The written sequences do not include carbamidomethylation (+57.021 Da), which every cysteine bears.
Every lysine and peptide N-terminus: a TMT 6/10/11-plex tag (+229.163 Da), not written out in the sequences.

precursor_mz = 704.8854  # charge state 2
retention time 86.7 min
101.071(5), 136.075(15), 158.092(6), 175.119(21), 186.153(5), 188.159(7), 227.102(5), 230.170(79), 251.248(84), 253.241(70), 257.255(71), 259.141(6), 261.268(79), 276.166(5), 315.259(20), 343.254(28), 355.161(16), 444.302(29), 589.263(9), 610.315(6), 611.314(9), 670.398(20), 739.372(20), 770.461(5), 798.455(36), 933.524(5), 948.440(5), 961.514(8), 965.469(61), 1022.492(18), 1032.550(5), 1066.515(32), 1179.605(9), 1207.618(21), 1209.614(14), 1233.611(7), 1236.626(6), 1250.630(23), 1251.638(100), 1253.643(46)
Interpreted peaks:
y1 +R 175.12
y2 +T 276.17
y5 +YAT 611.31
y6 +Q 739.37
y8 +PE 965.47
y9 +T 1066.52
b1 +L 343.25
b2 +T 444.30
b4 +PE 670.40
b5 +Q 798.46
b6 +Y 961.51
b7 +A 1032.55
y1-NH3 158.09
y2-NH3 259.14
y8-NH3 948.44
a1 315.26
a5 770.46
a6 933.52
PEQ internal 355.16
PEQYA internal 589.26
imm Q 101.07
imm Y 136.08
intact tag 230.17
ID: LTPEQYATTR
Reliability: 99%
Other contenders: none found
Molecular formula: C59[13C]4H102N15[15N]O20
Calculated mass: 1407.7561 Da
Error: +0.1 ppm
Explained intensity: 44%
Bonds covered: 8 of 9
Source protein: peptide-methionine (R)-S-oxide reductase (MGAL_10B093982, A0A8B6D5V2)
Taxon: Mytilus galloprovincialis

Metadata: The specimen is from Mytilus galloprovincialis. Cleavage enzyme: trypsin. Which instrument? LTQ Orbitrap Elite.